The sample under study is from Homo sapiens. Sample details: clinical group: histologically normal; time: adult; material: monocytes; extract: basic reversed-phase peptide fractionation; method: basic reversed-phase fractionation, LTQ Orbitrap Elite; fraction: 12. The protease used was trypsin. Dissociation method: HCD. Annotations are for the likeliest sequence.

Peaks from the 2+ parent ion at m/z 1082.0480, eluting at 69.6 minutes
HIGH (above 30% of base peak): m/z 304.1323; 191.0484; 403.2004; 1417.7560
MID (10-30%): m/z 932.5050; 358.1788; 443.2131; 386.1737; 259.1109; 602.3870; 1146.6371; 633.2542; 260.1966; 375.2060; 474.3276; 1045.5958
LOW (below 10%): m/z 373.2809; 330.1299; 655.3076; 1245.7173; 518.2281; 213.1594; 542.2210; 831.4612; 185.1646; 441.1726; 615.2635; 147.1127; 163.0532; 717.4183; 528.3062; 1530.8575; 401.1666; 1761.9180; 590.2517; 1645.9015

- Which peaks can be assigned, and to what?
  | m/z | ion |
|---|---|
| 147.11 | y1 |
| 260.20 | y2 |
| 373.28 | y3 |
| 474.33 | y4 |
| 602.39 | y6 |
| 717.42 | y7 |
| 831.46 | y8 |
| 932.51 | y9 |
| 1045.60 | y10 |
| 1146.64 | y11 |
| 1417.76 | y14 |
| 191.05 | b1 |
| 304.13 | b2 |
| 403.20 | b3 |
| 518.23 | b4 |
| 633.25 | b5 |
| 163.05 | a1 |
| 375.21 | a3 |
| 185.16 | internal LV-CO |
| 213.16 | internal LV |
| 330.13 | internal VDD |
| 401.17 | internal DDIG |
| 443.21 | internal LVDD |

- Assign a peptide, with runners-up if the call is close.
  {"[+43.0058]-M[+15.9949]LVDDIGDVTITNDGATILK": 0.99}

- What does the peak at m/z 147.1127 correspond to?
  m/z 147.1127 is y1: the last residue (K), charge 1+.

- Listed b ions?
  b1, b2, b3, b4 and b5.

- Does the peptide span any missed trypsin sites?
  No.

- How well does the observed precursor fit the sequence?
  m/z calculated: 1082.0461. Resulting error: +1.7 ppm.